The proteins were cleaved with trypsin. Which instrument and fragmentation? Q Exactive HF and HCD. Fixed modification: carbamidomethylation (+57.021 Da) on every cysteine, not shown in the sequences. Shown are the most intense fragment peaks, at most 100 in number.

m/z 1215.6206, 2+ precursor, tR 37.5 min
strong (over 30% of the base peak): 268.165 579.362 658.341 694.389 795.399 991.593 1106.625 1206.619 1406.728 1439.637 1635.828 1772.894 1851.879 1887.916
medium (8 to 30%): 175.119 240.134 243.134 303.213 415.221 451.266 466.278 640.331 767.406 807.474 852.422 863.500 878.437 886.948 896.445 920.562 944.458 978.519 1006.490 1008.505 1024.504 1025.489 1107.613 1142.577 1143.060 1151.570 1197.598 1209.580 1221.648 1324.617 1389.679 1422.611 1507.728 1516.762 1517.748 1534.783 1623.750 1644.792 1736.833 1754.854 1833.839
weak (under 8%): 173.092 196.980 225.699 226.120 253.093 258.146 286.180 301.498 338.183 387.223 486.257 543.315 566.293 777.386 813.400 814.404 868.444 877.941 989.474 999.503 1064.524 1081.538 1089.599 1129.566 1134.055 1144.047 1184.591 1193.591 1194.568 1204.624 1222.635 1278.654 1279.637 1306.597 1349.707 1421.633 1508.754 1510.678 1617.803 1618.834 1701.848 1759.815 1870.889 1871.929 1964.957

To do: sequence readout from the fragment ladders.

Precursor record: m/z 1215.6206 | charge 2+ | neutral mass 2429.227 Da.

Reading the y ions from the C-terminus, with water plus a proton (19.018) as the start:
y2 303.213: +284.195 = perhaps K + R (order unknown)
y3 466.278: +163.065 = Y
y4 579.362: +113.084 = L/I
y5 694.389: +115.027 = D
y6 807.474: +113.085 = L/I
y7 920.562: +113.088 = L/I
y8 991.593: +71.031 = A
y9 1106.625: +115.032 = D
y10 1221.648: +115.023 = D
y11 1349.707: +128.059 = Q
y12 1406.728: +57.021 = G
y13 1534.783: +128.055 = Q
y14 1635.828: +101.045 = T
y15 1772.894: +137.066 = H
y16 1887.916: +115.022 = D
The gap from the last y ion to the whole peptide (MH+) is 542.32, which corresponds to a gap, not read here

b series, N-terminal end first, starting from the mass of a proton (1.007):
b2 173.092: +172.085 = perhaps A + T (order unknown)
b3 286.180: +113.088 = L/I
b4 415.221: +129.041 = E
b5 543.315: +128.094 = K
b6 658.341: +115.026 = D
b7 795.399: +137.058 = H
b8 896.445: +101.046 = T
b9 1024.504: +128.059 = Q
b10 1081.538: +57.034 = G
b11 1209.580: +128.042 = Q
b12 1324.617: +115.037 = D
b13 1439.637: +115.020 = D
b14 1510.678: +71.041 = A
b15 1623.750: +113.072 = L/I
b16 1736.833: +113.083 = L/I
b17 1851.879: +115.046 = D
b18 1964.957: +113.078 = L/I
From: last b ion; to: whole peptide (MH+ - H2O); difference: 447.27 = a gap, not read here

So far the sequence reads {172.085}LEKDHTQGQDDALLDLY{284.195}, with masses in place of the unread parts. L is written for L/I.

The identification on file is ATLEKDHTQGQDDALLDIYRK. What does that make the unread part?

172.085 = AT (calculated 172.085)
284.195 = RK (calculated 284.196)
Whole peptide: calculated 2429.219 Da, measured 2429.227.

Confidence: 99%
Annotation: 173.092 = b2, 240.134 = internal EK-H2O, 243.134 = internal LE, 253.093 = internal DH, 258.146 = internal EK, 268.165 = b3-H2O, 286.180 = b3, 303.213 = y2, 387.223 = a4, 415.221 = b4, 466.278 = y3, 486.257 = internal LEKD, 543.315 = b5, 579.362 = y4, 640.331 = b6-H2O, 658.341 = b6, 694.389 = y5, 767.406 = a7, 777.386 = b7-H2O, 795.399 = b7, 807.474 = y6, 877.941 = y15-H2O++, 878.437 = b8-H2O, 886.948 = y15++, 896.445 = b8, 920.562 = y7, 944.458 = y16++, 991.593 = y8, 999.503 = y17-H2O++, 1006.490 = b9-H2O, 1008.505 = y17++, 1024.504 = b9, 1064.524 = b19++, 1081.538 = b10, 1089.599 = y9-NH3, 1106.625 = y9, 1129.566 = y19++, 1134.055 = b20-NH3++, 1142.577 = b20++, 1204.624 = y10-NH3, 1206.619 = prec-H2O++, 1209.580 = b11, 1221.648 = y10, 1306.597 = b12-H2O, 1324.617 = b12, 1349.707 = y11, 1406.728 = y12, 1421.633 = b13-H2O, 1422.611 = b13-NH3, 1439.637 = b13, 1510.678 = b14, 1516.762 = y13-H2O, 1517.748 = y13-NH3, 1534.783 = y13, 1617.803 = y14-H2O, 1623.750 = b15, 1635.828 = y14, 1736.833 = b16, 1772.894 = y15, 1833.839 = b17-H2O, 1851.879 = b17, 1870.889 = y16-NH3, 1887.916 = y16, 1964.957 = b18